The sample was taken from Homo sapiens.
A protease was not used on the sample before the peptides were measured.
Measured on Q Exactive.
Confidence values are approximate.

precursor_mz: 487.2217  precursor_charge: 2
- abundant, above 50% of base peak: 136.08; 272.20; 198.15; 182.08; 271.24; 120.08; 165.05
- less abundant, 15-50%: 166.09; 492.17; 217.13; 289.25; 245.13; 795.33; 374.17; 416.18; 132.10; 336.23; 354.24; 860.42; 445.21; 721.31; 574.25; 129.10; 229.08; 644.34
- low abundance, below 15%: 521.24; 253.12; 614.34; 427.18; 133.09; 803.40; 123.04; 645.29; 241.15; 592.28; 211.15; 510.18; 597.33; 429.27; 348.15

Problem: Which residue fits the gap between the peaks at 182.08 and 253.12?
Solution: Gap of 71.04 observed, consistent with residue mass 71.04 for alanine (A).

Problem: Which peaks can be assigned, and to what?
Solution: 182.08 = y1 +Y; 253.12 = y2 +A; 245.13 = b2 +FP; 521.24 = b4 +FE; 592.28 = b5 +A; 721.31 = b6 +E; 217.13 = a2; 348.15 = internal-FEA; 374.17 = internal-PFE; 445.21 = internal-PFEA; 574.25 = internal-PFEAE; 645.29 = internal-PFEAEA; 120.08 = Imm-F; 136.08 = Imm-Y

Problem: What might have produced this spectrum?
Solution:
#1 FPFEAEAY (almost certain, 98%)

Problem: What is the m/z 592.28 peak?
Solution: m/z 592.28: b5, the first 5 residues (FPFEA), charge 1+.

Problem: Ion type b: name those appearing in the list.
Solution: b2, b4, b5 and b6.